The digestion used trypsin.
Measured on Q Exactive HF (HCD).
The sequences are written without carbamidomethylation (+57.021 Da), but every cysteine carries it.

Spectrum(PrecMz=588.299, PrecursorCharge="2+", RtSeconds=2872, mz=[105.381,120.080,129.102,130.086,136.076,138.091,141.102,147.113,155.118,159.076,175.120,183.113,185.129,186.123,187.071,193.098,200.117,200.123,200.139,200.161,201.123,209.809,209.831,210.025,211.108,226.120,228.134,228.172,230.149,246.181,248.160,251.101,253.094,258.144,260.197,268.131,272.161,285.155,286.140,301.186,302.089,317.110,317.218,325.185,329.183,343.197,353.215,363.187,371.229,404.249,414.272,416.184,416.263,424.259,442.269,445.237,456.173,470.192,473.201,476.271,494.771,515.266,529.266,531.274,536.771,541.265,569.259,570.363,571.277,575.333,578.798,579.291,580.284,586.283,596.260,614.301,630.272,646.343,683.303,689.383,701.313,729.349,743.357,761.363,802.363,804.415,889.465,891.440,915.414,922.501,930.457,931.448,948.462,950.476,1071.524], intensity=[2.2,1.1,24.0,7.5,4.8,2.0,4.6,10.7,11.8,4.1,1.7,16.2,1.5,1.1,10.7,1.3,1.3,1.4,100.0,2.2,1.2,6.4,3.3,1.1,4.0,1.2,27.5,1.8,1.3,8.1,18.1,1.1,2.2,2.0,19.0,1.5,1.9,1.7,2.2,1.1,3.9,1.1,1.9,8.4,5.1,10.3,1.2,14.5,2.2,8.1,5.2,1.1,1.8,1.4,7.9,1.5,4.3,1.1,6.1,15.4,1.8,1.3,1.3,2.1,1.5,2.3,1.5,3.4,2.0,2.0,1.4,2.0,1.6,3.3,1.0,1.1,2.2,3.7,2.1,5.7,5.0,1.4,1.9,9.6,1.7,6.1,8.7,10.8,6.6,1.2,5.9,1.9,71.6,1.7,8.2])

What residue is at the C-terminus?
Lysine (K)

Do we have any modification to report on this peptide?
None to report.

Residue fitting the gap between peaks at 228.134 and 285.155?
Peak-to-peak difference 57.021; matches glycine (G), residue mass 57.021.

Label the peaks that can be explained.
147.113 (y1), 248.160 (y2), 363.187 (y3), 476.271 (y4), 689.383 (y6), 804.415 (y7), 891.440 (y8), 948.462 (y9), 531.274 (y10(2+)), 228.134 (b2), 285.155 (b3), 129.102 (y1-H2O), 130.086 (y1-NH3), 230.149 (y2-H2O), 930.457 (y9-H2O), 211.108 (b2-NH3), 268.131 (b3-NH3), 470.192 (b5-NH3), 683.303 (b7-NH3), 200.139 (a2), 579.291 (precursor-H2O(2+)), 258.144 (int(LGS)), 317.110 (int(SDN))

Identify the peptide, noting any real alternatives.
NLGSDNVIDTK, very strong
Further peaks fit a co-eluting peptide: DAVKDAAEDLK/2 at m/z 587.80, with 187.071 (b2), 260.197 (y2), 286.140 (b3), 646.343 (y6), 761.363 (y7), 889.465 (y8)